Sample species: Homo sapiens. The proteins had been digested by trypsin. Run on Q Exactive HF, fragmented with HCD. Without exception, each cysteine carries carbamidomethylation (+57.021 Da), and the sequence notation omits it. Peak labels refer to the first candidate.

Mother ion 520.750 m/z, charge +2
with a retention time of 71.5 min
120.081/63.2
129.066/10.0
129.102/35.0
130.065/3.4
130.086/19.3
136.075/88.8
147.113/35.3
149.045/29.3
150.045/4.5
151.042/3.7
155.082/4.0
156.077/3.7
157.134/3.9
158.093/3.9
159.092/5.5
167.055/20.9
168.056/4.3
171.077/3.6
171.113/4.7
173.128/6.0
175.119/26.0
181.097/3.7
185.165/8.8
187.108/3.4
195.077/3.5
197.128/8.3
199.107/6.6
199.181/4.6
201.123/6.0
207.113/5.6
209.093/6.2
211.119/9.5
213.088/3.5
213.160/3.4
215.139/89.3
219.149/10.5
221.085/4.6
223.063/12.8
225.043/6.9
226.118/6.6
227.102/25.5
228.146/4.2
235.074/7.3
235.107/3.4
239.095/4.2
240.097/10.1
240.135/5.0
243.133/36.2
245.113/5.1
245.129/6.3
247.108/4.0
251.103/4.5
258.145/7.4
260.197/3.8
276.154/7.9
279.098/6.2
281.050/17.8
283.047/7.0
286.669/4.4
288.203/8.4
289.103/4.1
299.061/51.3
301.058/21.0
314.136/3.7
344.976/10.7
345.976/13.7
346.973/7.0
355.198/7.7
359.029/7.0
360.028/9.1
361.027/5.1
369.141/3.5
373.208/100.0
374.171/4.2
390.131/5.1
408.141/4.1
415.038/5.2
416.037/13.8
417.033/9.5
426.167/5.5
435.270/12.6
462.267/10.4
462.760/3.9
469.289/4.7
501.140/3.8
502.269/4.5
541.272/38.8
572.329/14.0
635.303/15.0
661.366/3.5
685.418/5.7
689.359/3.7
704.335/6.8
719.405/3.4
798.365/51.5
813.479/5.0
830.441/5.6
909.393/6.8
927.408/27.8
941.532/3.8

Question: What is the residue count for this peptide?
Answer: The peptide has 8 residues.

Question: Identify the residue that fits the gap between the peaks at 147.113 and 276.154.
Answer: The residue matching the gap of 129.041 is glutamate (E), residue mass 129.043.

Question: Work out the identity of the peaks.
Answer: 120.081 [imm. F] | 129.102 [y1-H2O] | 130.086 [y1-NH3] | 136.075 [imm. Y] | 147.113 [y1] | 199.107 [int(PE-CO)] | 209.093 [int(PE-H2O)] | 215.139 [a2] | 227.102 [int(PE)] | 243.133 [b2] | 245.129 [int(FP)] | 251.103 [int(YD-CO)] | 258.145 [y2-H2O] | 276.154 [y2] | 279.098 [int(YD)] | 355.198 [y3-H2O] | 373.208 [y3] | 374.171 [int(FPE)] | 390.131 [int(EYD-H2O)] | 408.141 [int(EYD)] | 426.167 [int(YDF)] | 502.269 [y4-H2O] | 635.303 [y5] | 798.365 [y6] | 909.393 [y7-H2O] | 927.408 [y7]

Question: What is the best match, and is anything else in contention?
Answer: LEYDFPEK - 0.99

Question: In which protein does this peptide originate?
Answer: 3-phosphoinositide-dependent protein kinase 1 (PDPK1, O15530), residues 297 to 304; number of other genes with the same peptide: 1.